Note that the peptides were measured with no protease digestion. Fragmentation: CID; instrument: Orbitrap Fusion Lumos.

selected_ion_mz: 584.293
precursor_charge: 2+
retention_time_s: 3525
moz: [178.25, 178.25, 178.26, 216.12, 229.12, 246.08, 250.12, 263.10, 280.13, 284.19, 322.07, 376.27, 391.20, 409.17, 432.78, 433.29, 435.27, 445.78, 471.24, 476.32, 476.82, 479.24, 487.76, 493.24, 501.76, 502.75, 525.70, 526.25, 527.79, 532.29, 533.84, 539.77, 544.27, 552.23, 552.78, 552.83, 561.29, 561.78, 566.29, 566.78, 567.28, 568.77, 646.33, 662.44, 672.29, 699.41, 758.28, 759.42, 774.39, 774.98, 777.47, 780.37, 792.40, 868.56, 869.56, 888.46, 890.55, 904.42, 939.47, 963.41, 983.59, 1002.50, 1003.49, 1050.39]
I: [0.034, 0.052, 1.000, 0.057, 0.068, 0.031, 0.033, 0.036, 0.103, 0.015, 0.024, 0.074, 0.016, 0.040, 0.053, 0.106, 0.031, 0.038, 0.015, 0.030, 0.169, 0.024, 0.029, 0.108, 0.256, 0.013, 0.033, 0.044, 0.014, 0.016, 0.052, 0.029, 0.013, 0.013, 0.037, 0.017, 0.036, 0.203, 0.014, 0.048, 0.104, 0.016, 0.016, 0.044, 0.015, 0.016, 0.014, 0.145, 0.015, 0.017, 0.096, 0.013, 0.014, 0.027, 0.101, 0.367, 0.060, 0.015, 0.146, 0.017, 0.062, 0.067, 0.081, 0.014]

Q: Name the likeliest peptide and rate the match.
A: VEFRNLENF, confident

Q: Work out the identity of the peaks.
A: 280.13: y2, 409.17: y3, 792.40: y6, 939.47: y7, 229.12: b2, 532.29: b4, 646.33: b5, 759.42: b6, 888.46: b7, 1002.50: b8, 501.76: b8^2+, 263.10: y2-NH3, 774.39: y6-H2O, 526.25: y8-NH3^2+, 493.24: b8-NH3^2+
Probable co-eluting peptide: NYIDKVRFL (2+), giving 391.20: b3, 435.27: y3, 662.44: y5, 777.47: y6, 890.55: y7